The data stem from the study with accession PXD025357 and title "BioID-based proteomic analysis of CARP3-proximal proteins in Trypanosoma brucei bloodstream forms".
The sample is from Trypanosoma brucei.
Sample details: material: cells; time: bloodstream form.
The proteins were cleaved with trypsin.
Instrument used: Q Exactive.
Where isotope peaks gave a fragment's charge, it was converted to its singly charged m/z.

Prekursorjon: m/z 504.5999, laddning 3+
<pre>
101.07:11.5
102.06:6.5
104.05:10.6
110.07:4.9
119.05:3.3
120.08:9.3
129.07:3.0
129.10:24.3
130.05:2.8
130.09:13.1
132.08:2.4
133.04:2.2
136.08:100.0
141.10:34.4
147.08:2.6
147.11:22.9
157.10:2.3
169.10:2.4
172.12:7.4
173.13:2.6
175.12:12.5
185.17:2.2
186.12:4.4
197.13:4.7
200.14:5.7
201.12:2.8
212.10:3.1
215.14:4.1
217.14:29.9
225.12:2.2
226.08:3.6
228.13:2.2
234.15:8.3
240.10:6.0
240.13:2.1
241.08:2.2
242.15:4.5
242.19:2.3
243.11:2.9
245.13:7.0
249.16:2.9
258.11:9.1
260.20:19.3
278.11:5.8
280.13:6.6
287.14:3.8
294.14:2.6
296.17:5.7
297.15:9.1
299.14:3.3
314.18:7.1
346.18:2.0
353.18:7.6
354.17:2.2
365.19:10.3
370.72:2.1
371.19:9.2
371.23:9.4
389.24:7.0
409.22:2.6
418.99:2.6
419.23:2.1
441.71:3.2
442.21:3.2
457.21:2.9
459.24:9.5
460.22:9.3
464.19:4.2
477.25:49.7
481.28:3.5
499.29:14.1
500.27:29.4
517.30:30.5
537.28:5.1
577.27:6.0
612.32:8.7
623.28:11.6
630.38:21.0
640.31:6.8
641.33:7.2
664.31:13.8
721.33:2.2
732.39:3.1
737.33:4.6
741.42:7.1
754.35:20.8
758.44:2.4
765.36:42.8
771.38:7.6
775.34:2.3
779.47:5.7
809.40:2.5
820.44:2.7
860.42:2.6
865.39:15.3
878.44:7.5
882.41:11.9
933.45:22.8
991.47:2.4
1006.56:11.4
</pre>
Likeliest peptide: (+57.02)-KQYYNQIQELK (likely, 65%); alternatively K(+57.02)QYYNQIQELK (long shot, 25%)
The fragments leave the site open.
From protein: Kinesin-like protein (Tb10.61.1750, Q388B7)
Interpreted peaks (top candidate): 136.08 [immonium Y], 477.25 [b3], 517.30 [y4], 500.27 [y4-NH3], 129.10 [y1-H2O], 147.11 [y1], 630.38 [y5], 754.35 [b5], 260.20 [y2], 865.39 [b6-NH3], 499.29 [y4-H2O], 130.09 [y1-NH3], 882.41 [b6], 623.28 [b4-NH3], 101.07 [immonium Q], 459.24 [b3-H2O], 371.23 [y3-H2O], 460.22 [b3-NH3], 371.19 [int(IQE)], 258.11 [int(QE)], 297.15 [b2-NH3], 612.32 [a4], 353.18 [int(IQE-H2O)], 314.18 [b2], 741.42 [y6-NH3], 389.24 [y3], 640.31 [b4], 102.06 [immonium E], 240.10 [int(QE-H2O)], 278.11 [int(YN)], 296.17 [b2-H2O], 737.33 [b5-NH3], 242.15 [int(QI)], 186.12 [b1], 442.21 [b6^2 M+1], 441.71 [b6^2], 243.11 [int(NQ)], 758.44 [y6], 242.19 [y2-H2O], 370.72 [y6-H2O^2]